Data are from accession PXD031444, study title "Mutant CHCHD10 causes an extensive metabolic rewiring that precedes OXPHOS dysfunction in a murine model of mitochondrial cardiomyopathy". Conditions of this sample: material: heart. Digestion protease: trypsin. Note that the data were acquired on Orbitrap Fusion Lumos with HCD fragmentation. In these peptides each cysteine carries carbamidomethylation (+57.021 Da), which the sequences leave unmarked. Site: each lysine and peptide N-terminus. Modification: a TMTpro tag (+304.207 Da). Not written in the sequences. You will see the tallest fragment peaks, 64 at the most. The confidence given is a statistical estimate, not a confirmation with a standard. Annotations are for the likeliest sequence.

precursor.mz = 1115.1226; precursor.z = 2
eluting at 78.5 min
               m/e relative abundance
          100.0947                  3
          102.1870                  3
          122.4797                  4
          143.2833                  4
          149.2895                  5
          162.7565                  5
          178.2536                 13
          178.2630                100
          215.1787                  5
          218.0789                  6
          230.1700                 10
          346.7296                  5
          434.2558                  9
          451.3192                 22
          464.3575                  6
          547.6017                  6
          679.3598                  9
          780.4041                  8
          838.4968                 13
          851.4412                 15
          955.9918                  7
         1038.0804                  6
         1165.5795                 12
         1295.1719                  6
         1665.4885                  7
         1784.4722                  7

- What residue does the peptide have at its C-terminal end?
  Lysine, i.e. K.

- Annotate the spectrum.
  y(1) 451.3192
y(5) 838.4968
b(1) 434.2558
b(4) 679.3598
b(5) 780.4041
b(6) 851.4412
b(8) 1165.5795

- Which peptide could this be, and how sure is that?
  ESGTTAWQLINSSVK
Confidence: firm, 99%

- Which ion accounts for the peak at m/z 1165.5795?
  What appears at m/z 1165.5795 is b(8), namely the first 8 residues (ESGTTAWQ), charge 1+.